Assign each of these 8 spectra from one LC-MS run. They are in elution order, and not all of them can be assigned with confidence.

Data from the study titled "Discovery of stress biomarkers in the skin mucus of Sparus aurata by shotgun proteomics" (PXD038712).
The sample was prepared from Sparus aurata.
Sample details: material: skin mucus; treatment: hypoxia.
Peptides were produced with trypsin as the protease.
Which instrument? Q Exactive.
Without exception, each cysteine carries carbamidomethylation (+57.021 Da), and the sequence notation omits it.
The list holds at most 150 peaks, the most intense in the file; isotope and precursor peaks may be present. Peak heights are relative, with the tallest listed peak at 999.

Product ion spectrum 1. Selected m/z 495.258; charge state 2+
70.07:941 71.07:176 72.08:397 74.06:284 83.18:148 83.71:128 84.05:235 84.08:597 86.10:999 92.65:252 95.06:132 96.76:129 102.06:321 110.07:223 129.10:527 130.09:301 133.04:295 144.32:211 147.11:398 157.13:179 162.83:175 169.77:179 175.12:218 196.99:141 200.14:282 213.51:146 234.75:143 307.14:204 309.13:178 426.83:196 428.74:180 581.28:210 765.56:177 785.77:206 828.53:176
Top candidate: unidentified
Neutral mass: 988.501 Da

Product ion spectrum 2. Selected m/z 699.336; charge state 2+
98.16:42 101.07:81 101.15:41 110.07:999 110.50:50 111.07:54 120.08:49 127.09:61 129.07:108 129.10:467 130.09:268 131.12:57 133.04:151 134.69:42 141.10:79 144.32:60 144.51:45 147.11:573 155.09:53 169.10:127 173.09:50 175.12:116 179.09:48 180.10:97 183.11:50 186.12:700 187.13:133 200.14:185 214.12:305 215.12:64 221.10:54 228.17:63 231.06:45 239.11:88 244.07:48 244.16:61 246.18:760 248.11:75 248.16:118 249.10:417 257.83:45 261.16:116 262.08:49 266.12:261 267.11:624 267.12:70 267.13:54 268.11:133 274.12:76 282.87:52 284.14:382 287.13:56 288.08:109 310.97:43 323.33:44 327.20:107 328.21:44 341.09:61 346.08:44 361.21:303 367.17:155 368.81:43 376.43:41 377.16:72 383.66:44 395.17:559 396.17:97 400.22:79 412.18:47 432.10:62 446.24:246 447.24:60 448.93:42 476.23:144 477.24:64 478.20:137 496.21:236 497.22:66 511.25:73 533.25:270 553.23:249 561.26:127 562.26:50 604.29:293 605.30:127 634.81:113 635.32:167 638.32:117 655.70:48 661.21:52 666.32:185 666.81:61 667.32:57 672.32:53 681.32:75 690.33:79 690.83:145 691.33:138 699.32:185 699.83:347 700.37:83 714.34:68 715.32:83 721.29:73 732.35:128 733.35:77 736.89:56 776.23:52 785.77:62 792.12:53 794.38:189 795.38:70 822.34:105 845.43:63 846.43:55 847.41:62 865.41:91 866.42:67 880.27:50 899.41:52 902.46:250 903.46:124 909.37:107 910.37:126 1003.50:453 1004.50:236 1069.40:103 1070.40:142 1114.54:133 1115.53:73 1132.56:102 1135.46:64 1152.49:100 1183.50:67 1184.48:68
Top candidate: EEFFPLMEEVK [outside chance, 35%]
Neutral mass: 1396.657 Da
Peaks accounted for:
120.08 → F immonium
129.10 → y1-H2O+
130.09 → y1-NH3+
147.11 → y1+
228.17 → y2-H2O+
246.18 → y2+
553.23 → b4+
634.81 → y10++
635.32 → y5+
690.33 → parent-H2O++
690.83 → parent-NH3++
691.33 → parent-NH3++ iso1
845.43 → y7+
846.43 → y7+ iso1
1152.49 → b9+

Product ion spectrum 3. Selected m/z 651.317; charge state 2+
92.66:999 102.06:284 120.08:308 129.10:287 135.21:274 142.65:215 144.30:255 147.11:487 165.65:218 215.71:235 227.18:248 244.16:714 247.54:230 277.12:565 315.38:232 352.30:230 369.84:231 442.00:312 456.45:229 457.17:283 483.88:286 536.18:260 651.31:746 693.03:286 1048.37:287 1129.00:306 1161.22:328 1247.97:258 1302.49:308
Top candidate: no peptide assigned
Neutral mass: 1300.619 Da

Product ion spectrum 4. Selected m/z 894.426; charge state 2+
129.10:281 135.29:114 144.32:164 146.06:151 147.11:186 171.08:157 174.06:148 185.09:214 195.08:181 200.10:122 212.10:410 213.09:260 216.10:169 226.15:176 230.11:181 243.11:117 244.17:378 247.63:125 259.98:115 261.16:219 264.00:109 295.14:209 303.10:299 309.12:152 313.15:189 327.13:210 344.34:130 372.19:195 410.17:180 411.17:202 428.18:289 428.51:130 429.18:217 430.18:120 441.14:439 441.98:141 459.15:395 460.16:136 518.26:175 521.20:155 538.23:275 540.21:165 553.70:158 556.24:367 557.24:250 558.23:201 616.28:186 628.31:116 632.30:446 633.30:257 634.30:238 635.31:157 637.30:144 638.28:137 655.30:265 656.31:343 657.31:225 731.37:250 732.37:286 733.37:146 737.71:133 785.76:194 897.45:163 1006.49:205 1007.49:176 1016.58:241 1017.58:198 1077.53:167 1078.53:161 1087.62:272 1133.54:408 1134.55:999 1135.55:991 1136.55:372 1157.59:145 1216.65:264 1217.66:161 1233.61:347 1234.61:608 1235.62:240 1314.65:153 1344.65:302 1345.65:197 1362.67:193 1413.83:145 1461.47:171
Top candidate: unassigned
Neutral mass: 1786.837 Da

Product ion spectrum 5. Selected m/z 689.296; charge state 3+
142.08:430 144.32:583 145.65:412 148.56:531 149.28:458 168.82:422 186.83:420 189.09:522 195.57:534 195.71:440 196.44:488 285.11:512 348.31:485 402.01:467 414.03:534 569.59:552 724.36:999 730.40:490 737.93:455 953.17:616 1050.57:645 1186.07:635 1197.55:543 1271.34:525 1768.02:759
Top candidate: no reliable match
Neutral mass: 2064.866 Da

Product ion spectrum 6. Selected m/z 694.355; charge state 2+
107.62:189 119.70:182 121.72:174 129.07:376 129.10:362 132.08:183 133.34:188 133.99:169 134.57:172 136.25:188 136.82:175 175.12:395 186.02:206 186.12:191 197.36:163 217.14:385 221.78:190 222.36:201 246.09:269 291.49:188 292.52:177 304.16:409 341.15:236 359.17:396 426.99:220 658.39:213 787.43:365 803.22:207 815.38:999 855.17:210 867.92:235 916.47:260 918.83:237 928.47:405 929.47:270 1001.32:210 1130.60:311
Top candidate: unidentified
Neutral mass: 1386.695 Da

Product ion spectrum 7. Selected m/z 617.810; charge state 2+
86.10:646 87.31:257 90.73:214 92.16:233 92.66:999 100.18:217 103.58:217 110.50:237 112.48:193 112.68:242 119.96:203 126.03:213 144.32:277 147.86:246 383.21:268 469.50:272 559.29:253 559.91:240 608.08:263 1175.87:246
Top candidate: unknown
Neutral mass: 1233.605 Da

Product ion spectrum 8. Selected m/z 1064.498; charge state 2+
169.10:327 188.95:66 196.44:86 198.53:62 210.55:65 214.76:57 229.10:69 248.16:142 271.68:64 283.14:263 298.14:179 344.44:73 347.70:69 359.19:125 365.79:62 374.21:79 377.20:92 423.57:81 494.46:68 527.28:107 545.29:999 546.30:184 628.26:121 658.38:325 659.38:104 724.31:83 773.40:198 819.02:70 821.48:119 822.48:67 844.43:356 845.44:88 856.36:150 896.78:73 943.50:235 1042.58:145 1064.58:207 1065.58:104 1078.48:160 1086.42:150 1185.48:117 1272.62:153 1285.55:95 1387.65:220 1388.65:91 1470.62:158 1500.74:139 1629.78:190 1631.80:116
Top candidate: PANSEELDDDVVADLPAETK [probable, 90%]
Modified residues: none | Neutral mass: 2126.981 Da
Peaks accounted for:
169.10 → b2+
248.16 → y2+
283.14 → b3+
298.14 → PAE internal
359.19 → y3-H2O+
377.20 → y3+
527.28 → y5-H2O+
545.29 → y5+
546.30 → y5+ iso1
628.26 → b6+
658.38 → y6+
659.38 → y6+ iso1
724.31 → b7-NH3+
773.40 → y7+
844.43 → y8+
845.44 → y8+ iso1
856.36 → b8+
943.50 → y9+
1042.58 → y10+
1086.42 → b10+
1185.48 → b11+
1272.62 → y12+
1387.65 → y13+
1388.65 → y13+ iso1
1470.62 → b14+
1500.74 → y14+
1629.78 → y15+